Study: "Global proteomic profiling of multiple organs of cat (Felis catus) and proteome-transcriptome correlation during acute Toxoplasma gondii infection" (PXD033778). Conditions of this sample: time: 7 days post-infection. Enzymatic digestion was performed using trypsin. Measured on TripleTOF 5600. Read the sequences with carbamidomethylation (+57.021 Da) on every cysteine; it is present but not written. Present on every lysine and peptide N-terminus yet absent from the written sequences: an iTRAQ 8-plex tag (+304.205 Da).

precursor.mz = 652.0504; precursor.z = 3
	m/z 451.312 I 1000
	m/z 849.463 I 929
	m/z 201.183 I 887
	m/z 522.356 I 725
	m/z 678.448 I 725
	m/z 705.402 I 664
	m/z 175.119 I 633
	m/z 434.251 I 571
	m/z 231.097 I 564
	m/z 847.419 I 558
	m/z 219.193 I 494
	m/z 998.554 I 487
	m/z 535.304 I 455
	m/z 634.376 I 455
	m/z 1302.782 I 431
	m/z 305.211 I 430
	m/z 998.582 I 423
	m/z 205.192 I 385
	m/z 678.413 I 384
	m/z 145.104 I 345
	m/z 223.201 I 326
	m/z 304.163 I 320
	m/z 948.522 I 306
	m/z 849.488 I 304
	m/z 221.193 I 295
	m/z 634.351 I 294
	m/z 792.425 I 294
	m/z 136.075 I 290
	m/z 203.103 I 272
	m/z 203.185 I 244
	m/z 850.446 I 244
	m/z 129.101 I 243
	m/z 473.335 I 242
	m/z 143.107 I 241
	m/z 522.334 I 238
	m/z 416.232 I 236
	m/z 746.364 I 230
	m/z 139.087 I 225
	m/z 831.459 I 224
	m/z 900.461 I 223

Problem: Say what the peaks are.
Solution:
mz,ion
451.31,y1+ +K
522.36,y2+ +A
678.45,y4+ +GV
434.25,b1+ +E
535.30,b2+ +T
634.38,b3+ +V
705.40,b4+ +A
792.43,b5+ +S
849.46,b6+ +G
948.52,b7+ +V
1302.78,y12-H2O+
831.46,b6-H2O+
305.21,cleaved tag

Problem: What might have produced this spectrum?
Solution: ETVASGVTGAVGVAK
Confidence in the match: 99%

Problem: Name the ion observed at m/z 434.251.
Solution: The peak at m/z 434.251 is b1+: the first residue (E), charge 1+.

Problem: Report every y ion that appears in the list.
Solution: y1, y2 and y4.